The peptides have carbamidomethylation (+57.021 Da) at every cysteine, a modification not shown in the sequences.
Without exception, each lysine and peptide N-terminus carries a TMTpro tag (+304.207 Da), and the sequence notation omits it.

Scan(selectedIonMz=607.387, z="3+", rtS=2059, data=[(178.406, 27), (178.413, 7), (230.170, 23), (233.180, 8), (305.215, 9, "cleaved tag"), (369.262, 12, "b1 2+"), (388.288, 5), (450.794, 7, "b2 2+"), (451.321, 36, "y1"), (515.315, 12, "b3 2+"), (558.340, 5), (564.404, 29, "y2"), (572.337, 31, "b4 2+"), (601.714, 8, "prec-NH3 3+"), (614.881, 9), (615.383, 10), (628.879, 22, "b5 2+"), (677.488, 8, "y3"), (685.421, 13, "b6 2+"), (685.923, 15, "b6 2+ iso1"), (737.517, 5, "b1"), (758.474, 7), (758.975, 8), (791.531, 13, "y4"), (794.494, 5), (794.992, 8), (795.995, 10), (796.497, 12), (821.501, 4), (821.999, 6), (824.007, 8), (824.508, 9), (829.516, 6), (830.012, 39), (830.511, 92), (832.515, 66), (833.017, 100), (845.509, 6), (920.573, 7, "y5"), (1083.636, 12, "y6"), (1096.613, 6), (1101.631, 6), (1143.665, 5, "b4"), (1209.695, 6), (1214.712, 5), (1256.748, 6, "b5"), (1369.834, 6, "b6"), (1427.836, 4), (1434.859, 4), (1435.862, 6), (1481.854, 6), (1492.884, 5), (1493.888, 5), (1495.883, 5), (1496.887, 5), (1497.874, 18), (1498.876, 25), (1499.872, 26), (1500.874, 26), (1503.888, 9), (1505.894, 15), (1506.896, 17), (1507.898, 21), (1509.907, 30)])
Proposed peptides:
- KYENILK: firm
Modifications: only the fixed ones; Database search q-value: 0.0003; Organism: Homo sapiens; Neutral mass: 1819.139 Da; Residues whose order the peaks leave open: none

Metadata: Organism: Homo sapiens. Sample details: strain: HCT116; material: cell lysate; extract: soluble fraction after 48-58 °C heat gradient; multiplexed treatments: water control, O-acetyl-ADP-ribose, ADP-ribose, nicotinamide, NAD, AMP (1 mM each). Enzyme used for proteolysis: trypsin. Mass spectrometer: Orbitrap Fusion Lumos. Fragmentation method: HCD.